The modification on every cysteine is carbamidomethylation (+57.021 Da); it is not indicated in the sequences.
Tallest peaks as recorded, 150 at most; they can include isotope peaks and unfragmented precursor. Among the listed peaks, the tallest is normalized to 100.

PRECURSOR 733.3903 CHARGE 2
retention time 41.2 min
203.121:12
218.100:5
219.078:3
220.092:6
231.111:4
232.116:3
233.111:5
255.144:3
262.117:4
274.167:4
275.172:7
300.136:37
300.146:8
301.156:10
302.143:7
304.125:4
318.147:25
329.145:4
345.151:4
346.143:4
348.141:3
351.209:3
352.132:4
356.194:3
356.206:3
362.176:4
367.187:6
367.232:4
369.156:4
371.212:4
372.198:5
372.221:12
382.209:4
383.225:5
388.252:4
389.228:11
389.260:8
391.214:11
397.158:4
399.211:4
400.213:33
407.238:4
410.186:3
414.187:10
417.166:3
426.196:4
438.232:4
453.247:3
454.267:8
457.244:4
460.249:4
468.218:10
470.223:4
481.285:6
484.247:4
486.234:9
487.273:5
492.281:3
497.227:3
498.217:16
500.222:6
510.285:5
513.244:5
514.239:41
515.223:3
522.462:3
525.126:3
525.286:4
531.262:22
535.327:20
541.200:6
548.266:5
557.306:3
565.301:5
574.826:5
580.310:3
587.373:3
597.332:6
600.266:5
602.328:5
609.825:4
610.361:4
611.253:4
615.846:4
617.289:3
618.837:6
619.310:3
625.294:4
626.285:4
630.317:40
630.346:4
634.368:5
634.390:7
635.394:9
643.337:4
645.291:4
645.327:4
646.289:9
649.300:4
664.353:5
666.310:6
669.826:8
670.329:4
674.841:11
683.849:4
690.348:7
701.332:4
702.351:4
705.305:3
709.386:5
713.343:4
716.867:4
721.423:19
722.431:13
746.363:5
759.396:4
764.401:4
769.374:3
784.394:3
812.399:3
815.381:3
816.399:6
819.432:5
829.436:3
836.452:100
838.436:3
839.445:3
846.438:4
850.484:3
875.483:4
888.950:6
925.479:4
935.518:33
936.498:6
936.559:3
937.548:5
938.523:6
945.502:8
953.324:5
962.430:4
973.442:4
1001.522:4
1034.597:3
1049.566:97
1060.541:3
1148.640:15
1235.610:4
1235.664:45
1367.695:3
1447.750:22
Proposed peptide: VMSVNVDSVFLGAK
Probability correct: 99%
Modified residues: none
Molecular formula: C65H108N16O20S
Mass error: +1.0 ppm
Explained intensity: 48%
Source protein: D-xylose 1-dehydrogenase (CCNA_00246, A0A0H3C5H2)
Protein positions: 116-129
Organism: Caulobacter vibrioides
Order not shown by the fragments: G12-K14
Labelled peaks: 203.121 a2; 219.078 internal-MS; 275.172 y3; 300.136 b3-H2O; 318.147 b3; 329.145 internal-NVD; 388.252 y4; 399.211 b4-H2O; 513.244 b5-H2O; 514.239 b5-NH3; 525.286 y10^2+; 531.262 b5; 535.327 y5; 574.826 y11^2+; 609.825 y12-NH3^2+; 630.317 b6; 634.390 y6; 674.841 y13-H2O^2+; 683.849 y13^2+; 721.423 y7; 722.431 y7 M+1; 819.432 y8-NH3; 836.452 y8; 935.518 y9; 1049.566 y10; 1148.640 y11; 1235.664 y12

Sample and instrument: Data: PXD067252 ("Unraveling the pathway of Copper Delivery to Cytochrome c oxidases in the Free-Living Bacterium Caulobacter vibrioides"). The sample originates from Caulobacter vibrioides NA1000. Sample details: strain: NA1000; material: whole cells. The proteins underwent trypsin digestion. Instrument for these spectra: timsTOF Pro.